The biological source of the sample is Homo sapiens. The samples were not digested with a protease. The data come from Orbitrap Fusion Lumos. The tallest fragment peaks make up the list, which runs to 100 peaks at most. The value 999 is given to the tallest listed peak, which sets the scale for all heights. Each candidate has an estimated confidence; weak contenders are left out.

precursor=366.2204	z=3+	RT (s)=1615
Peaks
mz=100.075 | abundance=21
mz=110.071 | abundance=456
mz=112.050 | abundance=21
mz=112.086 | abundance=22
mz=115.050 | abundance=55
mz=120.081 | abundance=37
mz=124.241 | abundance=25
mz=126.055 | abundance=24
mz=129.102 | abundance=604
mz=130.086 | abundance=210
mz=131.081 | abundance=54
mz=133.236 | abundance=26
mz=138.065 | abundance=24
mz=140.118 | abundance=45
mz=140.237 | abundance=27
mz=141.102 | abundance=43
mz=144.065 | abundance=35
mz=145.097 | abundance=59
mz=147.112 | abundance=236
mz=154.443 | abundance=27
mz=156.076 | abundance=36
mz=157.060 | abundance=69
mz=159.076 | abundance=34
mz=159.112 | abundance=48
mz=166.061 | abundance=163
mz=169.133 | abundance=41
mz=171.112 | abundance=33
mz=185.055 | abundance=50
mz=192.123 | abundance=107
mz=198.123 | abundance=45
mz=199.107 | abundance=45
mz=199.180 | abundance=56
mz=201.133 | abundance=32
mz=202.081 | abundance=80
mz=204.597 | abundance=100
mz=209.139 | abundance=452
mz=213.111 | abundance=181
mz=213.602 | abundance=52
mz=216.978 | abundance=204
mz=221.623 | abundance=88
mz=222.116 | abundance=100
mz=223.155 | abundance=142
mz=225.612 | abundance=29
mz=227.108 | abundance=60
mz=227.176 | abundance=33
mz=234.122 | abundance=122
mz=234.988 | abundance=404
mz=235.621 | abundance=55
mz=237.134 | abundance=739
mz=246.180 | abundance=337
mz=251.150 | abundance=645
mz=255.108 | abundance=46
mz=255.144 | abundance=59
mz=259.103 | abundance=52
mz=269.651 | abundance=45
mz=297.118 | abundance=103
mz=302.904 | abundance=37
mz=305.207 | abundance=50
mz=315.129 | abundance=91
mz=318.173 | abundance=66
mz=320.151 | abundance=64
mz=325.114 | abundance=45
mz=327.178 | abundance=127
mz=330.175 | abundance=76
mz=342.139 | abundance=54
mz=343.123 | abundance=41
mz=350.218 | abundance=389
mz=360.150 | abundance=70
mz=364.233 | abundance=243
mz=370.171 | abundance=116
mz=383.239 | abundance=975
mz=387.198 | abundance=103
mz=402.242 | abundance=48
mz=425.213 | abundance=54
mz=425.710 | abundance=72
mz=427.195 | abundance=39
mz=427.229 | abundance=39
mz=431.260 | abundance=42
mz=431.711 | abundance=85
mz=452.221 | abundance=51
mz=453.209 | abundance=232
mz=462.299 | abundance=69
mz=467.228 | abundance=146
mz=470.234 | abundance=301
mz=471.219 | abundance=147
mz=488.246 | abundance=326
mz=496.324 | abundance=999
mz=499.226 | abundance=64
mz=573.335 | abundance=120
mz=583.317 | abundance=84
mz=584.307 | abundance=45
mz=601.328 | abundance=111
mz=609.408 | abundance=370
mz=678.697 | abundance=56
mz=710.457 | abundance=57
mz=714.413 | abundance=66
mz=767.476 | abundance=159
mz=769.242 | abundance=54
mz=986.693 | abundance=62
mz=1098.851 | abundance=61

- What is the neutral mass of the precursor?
  1095.639 Da, found by subtracting 1.00728 from the m/z and multiplying the difference by 3.

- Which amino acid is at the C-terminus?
  K, that is, lysine.

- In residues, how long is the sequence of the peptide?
  The peptide has 10 residues.

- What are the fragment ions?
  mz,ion
147.112,y1 +K
246.180,y2 +V
383.239,y3 +H
192.123,y3 2+
496.324,y4 +I
609.408,y5 +I
305.207,y5 2+
710.457,y6 +T
767.476,y7 +G
330.175,b3 +KSN
387.198,b4 +G
488.246,b5 +T
601.328,b6 +I
714.413,b7 +I
129.102,y1-H2O
130.086,y1-NH3
198.123,b2-H2O
199.107,b2-NH3
370.171,b4-NH3
470.234,b5-H2O
471.219,b5-NH3
235.621,b5-H2O 2+
583.317,b6-H2O
584.307,b6-NH3
573.335,a6
131.081,internal GT-CO
159.076,internal GT
199.180,internal II-CO
202.081,internal SN
209.139,internal HV-CO
223.155,internal IH-CO
227.176,internal II
237.134,internal HV
251.150,internal IH
259.103,internal SNG
350.218,internal IHV
360.150,internal SNGT
364.233,internal IIH
110.071,H immonium

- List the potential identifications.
  KSNGTIIHVK [0.99]

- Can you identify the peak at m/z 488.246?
  The signal at m/z 488.246 is annotated b5: the first 5 residues (KSNGT), charge 1+.

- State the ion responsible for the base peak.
  m/z 496.324 is assigned as y4, that is, the last 4 residues (IHVK), charge 1+.

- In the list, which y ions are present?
  y1, y2, y3, y4, y5, y6 and y7.